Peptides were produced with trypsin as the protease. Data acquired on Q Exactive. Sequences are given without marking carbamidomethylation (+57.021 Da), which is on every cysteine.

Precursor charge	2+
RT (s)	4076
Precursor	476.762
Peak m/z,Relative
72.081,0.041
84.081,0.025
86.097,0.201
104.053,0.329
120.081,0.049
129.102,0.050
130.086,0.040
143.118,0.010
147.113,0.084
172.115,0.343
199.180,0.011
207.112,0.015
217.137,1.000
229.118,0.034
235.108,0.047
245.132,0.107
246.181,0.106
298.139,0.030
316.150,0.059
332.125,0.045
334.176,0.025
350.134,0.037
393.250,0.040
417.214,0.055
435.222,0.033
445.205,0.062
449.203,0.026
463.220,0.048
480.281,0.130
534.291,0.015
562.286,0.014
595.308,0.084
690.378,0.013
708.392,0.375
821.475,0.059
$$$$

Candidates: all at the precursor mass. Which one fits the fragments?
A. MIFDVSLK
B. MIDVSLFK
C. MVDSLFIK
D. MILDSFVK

Option D: MILDSFVK. Matching b and y ions: 4 for A, 4 for B, 2 for C and 8 for D.

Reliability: very high
Annotation:
y1: 147.113
y2: 246.181
y3: 393.250
y4: 480.281
y5: 595.308
y6: 708.392
y7: 821.475
b2: 245.132
y1-H2O: 129.102
y1-NH3: 130.086
y6-H2O: 690.378
a2: 217.137
internal-SF-CO: 207.112
internal-LD: 229.118
internal-SF: 235.108
internal-LDS-H2O: 298.139
internal-LDS: 316.150
internal-DSF-H2O: 332.125
internal-SFV: 334.176
internal-DSF: 350.134
internal-DSFV: 449.203
internal-LDSF: 463.220
V immonium: 72.081
K-NH3 immonium: 84.081
L/I immonium: 86.097
M immonium: 104.053
F immonium: 120.081